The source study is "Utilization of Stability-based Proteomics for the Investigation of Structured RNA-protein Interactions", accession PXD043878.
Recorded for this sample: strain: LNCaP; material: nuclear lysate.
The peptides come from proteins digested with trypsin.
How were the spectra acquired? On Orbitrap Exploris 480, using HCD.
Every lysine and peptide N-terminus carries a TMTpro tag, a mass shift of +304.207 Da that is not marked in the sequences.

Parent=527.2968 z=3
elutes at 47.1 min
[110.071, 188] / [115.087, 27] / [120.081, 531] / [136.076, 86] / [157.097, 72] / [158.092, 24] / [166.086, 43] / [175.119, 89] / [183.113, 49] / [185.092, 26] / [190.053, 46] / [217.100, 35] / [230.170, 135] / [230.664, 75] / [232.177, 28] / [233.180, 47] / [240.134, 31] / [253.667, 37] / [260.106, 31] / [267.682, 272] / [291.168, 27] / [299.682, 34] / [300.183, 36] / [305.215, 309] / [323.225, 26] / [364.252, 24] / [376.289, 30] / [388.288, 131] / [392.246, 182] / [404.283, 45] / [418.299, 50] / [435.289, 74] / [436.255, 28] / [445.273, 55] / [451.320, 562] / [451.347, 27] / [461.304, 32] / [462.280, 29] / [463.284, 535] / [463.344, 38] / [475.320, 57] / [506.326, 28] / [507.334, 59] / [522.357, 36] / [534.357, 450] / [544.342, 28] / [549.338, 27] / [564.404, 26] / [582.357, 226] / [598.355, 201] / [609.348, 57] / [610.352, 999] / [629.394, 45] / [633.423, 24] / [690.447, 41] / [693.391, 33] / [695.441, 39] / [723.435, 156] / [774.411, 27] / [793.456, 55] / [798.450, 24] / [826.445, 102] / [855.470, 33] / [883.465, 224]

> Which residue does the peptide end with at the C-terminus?
Lysine [K].

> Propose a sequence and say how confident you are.
SAFLCGVM(+15.99)K (very strong, 99%)

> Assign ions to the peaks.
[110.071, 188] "?" / [115.087, 27] "?" / [120.081, 531] "imm F" / [136.076, 86] "?" / [157.097, 72] "GV internal" / [158.092, 24] "?" / [166.086, 43] "?" / [175.119, 89] "?" / [183.113, 49] "?" / [185.092, 26] "?" / [190.053, 46] "?" / [217.100, 35] "LC internal" / [230.170, 135] "?" / [230.664, 75] "?" / [232.177, 28] "?" / [233.180, 47] "?" / [240.134, 31] "?" / [253.667, 37] "?" / [260.106, 31] "CGV internal" / [267.682, 272] "y2-64^2" / [291.168, 27] "y2-17^2" / [299.682, 34] "y2^2" / [300.183, 36] "?" / [305.215, 309] "tag ion" / [323.225, 26] "?" / [364.252, 24] "a1" / [376.289, 30] "?" / [388.288, 131] "?" / [392.246, 182] "b1" / [404.283, 45] "?" / [418.299, 50] "?" / [435.289, 74] "a2" / [436.255, 28] "?" / [445.273, 55] "b2-18" / [451.320, 562] "y1" / [451.347, 27] "?" / [461.304, 32] "?" / [462.280, 29] "?" / [463.284, 535] "b2" / [463.344, 38] "?" / [475.320, 57] "?" / [506.326, 28] "?" / [507.334, 59] "?" / [522.357, 36] "?" / [534.357, 450] "y2-64" / [544.342, 28] "?" / [549.338, 27] "?" / [564.404, 26] "?" / [582.357, 226] "a3" / [598.355, 201] "y2" / [609.348, 57] "?" / [610.352, 999] "b3" / [629.394, 45] "?" / [633.423, 24] "y3-64" / [690.447, 41] "y4-64" / [693.391, 33] "?" / [695.441, 39] "a4" / [723.435, 156] "b4" / [774.411, 27] "?" / [793.456, 55] "y5-64" / [798.450, 24] "a5" / [826.445, 102] "b5" / [855.470, 33] "a6" / [883.465, 224] "b6"

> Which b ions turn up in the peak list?
b1, b2, b3, b4, b5 and b6.